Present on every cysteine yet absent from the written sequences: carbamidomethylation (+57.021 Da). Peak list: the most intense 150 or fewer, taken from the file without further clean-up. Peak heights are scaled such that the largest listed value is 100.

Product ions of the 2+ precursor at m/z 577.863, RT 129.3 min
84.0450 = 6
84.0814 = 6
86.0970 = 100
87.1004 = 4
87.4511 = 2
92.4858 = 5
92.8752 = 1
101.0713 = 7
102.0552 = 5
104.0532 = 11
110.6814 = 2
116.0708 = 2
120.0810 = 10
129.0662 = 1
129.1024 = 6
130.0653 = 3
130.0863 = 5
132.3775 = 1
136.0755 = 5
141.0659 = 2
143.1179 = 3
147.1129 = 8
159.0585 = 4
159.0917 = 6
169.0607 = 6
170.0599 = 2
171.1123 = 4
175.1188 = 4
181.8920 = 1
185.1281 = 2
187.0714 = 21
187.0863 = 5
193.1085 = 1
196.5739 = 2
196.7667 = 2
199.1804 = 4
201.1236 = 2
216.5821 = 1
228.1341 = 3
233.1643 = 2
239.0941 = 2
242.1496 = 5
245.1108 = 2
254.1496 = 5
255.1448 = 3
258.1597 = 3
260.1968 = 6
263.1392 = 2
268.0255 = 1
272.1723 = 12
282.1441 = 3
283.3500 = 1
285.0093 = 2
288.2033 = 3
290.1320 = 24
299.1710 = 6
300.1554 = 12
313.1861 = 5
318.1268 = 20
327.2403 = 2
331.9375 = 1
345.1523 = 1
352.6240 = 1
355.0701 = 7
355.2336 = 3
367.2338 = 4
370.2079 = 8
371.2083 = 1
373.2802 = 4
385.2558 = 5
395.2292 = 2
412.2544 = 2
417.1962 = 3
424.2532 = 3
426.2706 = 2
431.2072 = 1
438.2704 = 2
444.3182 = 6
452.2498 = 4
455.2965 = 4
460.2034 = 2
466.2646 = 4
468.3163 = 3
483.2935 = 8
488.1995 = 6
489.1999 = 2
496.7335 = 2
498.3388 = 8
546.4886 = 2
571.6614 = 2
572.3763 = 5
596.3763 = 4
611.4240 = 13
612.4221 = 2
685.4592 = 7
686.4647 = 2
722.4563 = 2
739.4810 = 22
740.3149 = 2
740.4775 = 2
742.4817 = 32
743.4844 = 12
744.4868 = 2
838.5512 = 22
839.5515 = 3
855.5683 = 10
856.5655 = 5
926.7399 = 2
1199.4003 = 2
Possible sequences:
1. EGLLGLQALLK - 0.99
Modified residues: none | Cleavages seen: 9 of 10 | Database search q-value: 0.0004 | Taxon: Dicentrarchus labrax | Neutral mass: 1153.711 Da | Residues whose order the peaks leave open: E1-G2
Assignments:
m/z 84.0450: imm. E-H2O
m/z 84.0814: imm. K-NH3
m/z 86.0970: imm. L/I
m/z 87.1004: imm. L/I iso1
m/z 101.0713: imm. Q
m/z 102.0552: a1
m/z 129.1024: y1-H2O
m/z 130.0863: y1-NH3
m/z 143.1179: int. GL-CO
m/z 147.1129: y1
m/z 169.0607: b2-H2O
m/z 171.1123: int. GL
m/z 185.1281: int. AL
m/z 187.0714: b2
m/z 242.1496: int. LQ
m/z 260.1968: y2
m/z 282.1441: b3-H2O
m/z 299.1710: int. GLQ
m/z 300.1554: b3
m/z 313.1861: int. LQA
m/z 370.2079: int. GLQA
m/z 371.2083: int. GLQA iso1
m/z 373.2802: y3
m/z 395.2292: b4-H2O
m/z 412.2544: int. LGLQ
m/z 426.2706: int. LQAL
m/z 444.3182: y4
m/z 452.2498: b5-H2O
m/z 572.3763: y5
m/z 685.4592: y6
m/z 686.4647: y6 iso1
m/z 742.4817: y7
m/z 743.4844: y7 iso1
m/z 744.4868: y7 iso2
m/z 855.5683: y8
m/z 856.5655: y8 iso1
Apparently also in the isolation window: MWVQLLIPR/2 at m/z 578.34, with y1 175.1188, y2 272.1723, b2 318.1268, y3 385.2558, b3 417.1962, y4 498.3388, y5 611.4240, y6 739.4810, y7 838.5512

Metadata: The sample was taken from Dicentrarchus labrax. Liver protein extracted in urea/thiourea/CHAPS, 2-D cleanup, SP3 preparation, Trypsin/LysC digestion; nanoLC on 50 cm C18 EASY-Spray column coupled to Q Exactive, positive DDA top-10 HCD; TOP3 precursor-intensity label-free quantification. The sample: material: liver; time: 85 days of feeding. Proteolysis was carried out with trypsin. Which instrument? Q Exactive.